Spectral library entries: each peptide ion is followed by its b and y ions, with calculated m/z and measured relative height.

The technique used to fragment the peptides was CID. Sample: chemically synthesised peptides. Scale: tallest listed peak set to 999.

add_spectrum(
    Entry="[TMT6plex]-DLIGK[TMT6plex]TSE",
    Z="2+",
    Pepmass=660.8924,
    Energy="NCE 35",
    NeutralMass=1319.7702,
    peak_mz=np.array([628.387, 750.419, 345.197, 976.588, 571.365, 458.281, 587.366, 863.504, 493.326, 543.850, 693.398, 985.645]),
    h=np.array([999, 450, 340, 310, 280, 260, 260, 250, 240, 200, 50, 10]),
    ion=["b4", "y5", "b1", "y7", "b3", "b2", "b7++", "y6", "b5++", "b6++", "y4", "b5"]
)

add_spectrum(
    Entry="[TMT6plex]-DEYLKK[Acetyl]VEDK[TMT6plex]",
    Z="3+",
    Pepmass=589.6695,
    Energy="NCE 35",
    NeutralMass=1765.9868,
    peak_mz=np.array([574.332, 620.345, 524.797, 638.853, 719.414, 491.303, 376.276, 565.853, 445.263, 439.745, 696.366, 878.482, 889.519, 360.210, 1048.588]),
    h=np.array([999, 749, 310, 170, 170, 150, 100, 90, 50, 40, 40, 40, 40, 10, 10]),
    ion=["b7++", "y3", "b6++", "b8++", "y4", "y2", "y1", "y7++", "y5++", "b5++", "b9++", "b5", "y5", "y4++", "b6"]
)

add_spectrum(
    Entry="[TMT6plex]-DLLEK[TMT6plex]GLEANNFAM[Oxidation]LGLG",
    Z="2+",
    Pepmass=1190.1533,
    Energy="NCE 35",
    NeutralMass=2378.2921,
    peak_mz=np.array([937.525, 1011.043, 1096.095, 1152.535, 1067.585, 902.006, 828.472, 1356.814, 1057.666, 1227.771, 1427.851, 700.408, 1541.894, 1114.687, 1874.042, 1655.937, 1803.005, 771.451, 571.365, 1679.899, 345.197, 714.429, 458.281, 1808.941, 1023.493, 1322.641]),
    h=np.array([999, 985, 860, 611, 513, 458, 333, 319, 194, 180, 166, 125, 125, 111, 111, 97, 97, 83, 55, 55, 42, 42, 28, 28, 14, 14]),
    ion=["b13++", "b14++", "b16++", "y11", "b15++", "b12++", "b11++", "b8", "b5", "b7", "b9", "b4", "b10", "b6", "b13", "b11", "b12", "b10++", "b3", "y14", "b1", "b9++", "b2", "y15", "y10", "y13"]
)

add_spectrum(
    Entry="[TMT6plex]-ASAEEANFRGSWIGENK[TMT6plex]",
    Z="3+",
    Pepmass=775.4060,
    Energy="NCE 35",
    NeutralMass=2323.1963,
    peak_mz=np.array([804.428, 676.383, 1012.505, 717.362, 868.950, 490.319, 603.309, 588.319, 975.546, 1049.510, 1119.600, 789.467, 917.950, 824.918, 902.442, 933.471, 968.989, 301.207, 376.276, 711.888, 788.399, 388.239, 459.276, 619.361, 675.336, 560.303, 631.820, 853.428, 1062.578, 638.354, 768.910, 1535.744]),
    h=np.array([999, 856, 771, 599, 514, 457, 428, 400, 371, 342, 314, 257, 228, 200, 200, 200, 200, 171, 171, 143, 143, 114, 114, 114, 114, 86, 86, 86, 86, 57, 29, 29]),
    ion=["y12++", "y4", "y16++", "b5", "y13++", "y2", "b9++", "b4", "y6", "b8", "y8", "y5", "b15++", "b13++", "b7", "y14++", "y15++", "b1", "y1", "y10++", "b6", "b2", "b3", "y3", "b11++", "y8++", "b10++", "b14++", "y7", "y9++", "y11++", "b12"]
)

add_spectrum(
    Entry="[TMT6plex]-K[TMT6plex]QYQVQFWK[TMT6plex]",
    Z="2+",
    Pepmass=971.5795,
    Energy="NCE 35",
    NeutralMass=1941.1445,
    peak_mz=np.array([376.276, 1233.736, 562.355, 837.482, 1105.677, 709.423, 1380.804, 587.428, 1006.609, 1355.731, 617.371, 1566.883, 715.487, 936.550, 690.906, 1227.672, 783.945, 878.550, 1064.609, 503.808, 553.342, 532.808]),
    h=np.array([999, 749, 739, 629, 609, 589, 589, 539, 539, 490, 460, 440, 430, 420, 370, 360, 320, 310, 250, 60, 40, 10]),
    ion=["y1", "b6", "y2", "y4", "b5", "y3", "b7", "b1", "b4", "y8", "b6++", "b8", "b2", "y5", "b7++", "y7", "b8++", "b3", "y6", "b4++", "b5++", "y6++"]
)

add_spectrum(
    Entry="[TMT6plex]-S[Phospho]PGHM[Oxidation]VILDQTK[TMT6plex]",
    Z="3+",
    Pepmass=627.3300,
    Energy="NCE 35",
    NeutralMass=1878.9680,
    peak_mz=np.array([524.248, 605.382, 580.790, 467.706, 720.409, 742.411, 833.493, 418.172, 477.323, 702.333, 376.276, 638.304, 596.844, 397.169, 752.857, 946.577, 473.792, 688.302, 494.221, 835.337, 344.654, 523.326, 551.243, 665.374, 1045.646, 1047.490, 693.884, 934.406, 417.250]),
    h=np.array([999, 999, 709, 639, 500, 410, 410, 370, 370, 370, 360, 300, 260, 180, 160, 150, 120, 110, 100, 90, 70, 70, 60, 40, 40, 40, 30, 30, 20]),
    ion=["b7++", "y3", "b8++", "b6++", "y4", "y11++", "y5", "b5++", "y2", "b10++", "y1", "b9++", "y8++", "b1", "b11++", "y6", "y6++", "b4", "b2", "b5", "b4++", "y7++", "b3", "y9++", "y7", "b7", "y10++", "b6", "y5++"]
)

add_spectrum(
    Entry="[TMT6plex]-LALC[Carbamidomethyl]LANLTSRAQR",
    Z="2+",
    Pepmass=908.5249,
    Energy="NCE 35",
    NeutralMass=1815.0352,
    peak_mz=np.array([821.469, 1641.931, 687.406, 414.291, 527.375, 871.527, 800.490, 343.254, 701.883, 985.570, 1098.654, 757.440, 1442.835, 721.921, 1016.560, 1199.702, 1473.795, 1513.872, 374.215, 617.348, 945.522, 1289.674, 530.316, 645.341, 718.395, 737.401, 1129.644, 1286.734]),
    h=np.array([999, 719, 400, 360, 360, 360, 320, 280, 280, 280, 280, 240, 200, 160, 160, 160, 160, 160, 120, 120, 120, 120, 80, 80, 80, 80, 80, 80]),
    ion=["b13++", "b13", "b4", "b2", "b3", "b6", "b5", "b1", "y12++", "b7", "b8", "b12++", "b11", "b11++", "y9", "b9", "y13", "b12", "y3", "y5", "y8", "y11", "y4", "y11++", "y6", "y13++", "y10", "b10"]
)